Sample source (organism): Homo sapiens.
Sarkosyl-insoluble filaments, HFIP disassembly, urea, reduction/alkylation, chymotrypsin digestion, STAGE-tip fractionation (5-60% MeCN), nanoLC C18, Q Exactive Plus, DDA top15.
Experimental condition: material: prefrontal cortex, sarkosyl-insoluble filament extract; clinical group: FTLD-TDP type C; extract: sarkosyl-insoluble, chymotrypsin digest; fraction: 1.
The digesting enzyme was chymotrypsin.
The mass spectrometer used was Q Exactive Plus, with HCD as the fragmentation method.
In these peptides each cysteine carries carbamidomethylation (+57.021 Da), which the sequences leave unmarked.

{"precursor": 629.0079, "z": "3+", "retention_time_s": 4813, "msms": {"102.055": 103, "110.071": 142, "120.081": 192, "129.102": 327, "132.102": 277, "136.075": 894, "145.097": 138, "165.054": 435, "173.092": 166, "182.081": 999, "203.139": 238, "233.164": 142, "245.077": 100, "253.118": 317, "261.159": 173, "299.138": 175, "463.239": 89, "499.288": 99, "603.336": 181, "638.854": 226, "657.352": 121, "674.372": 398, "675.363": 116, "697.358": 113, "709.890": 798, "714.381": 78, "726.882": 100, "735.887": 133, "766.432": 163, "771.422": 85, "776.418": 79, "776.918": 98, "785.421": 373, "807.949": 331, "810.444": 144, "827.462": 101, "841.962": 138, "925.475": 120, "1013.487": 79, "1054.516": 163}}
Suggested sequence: LGEKASAGLLGAHAAAITAY
Match probability: 0.99
Modifications: none; Chemical formula: C84H137N23O26; Precursor mass error: -4.6 ppm; Share of listed intensity explained: 57%; Bond coverage: 11 of 19; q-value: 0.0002; Precursor neutral mass: 1884.002 Da; Residues the ladder does not order: L1-A5, S6-A7, L10-H13
Interpreted peaks: E immonium (102.055), H immonium (110.071), Y immonium (136.075), internal TA-28 (145.097), internal TA (173.092), y1 (182.081), y2 (253.118), b5 (499.288), b13^2 (603.336), b14^2 (638.854), b7 (657.352), b15^2 (674.372), b16^2 (709.890), b8 (714.381), b17^2 (766.432), b18-18^2 (807.949), b9 (827.462)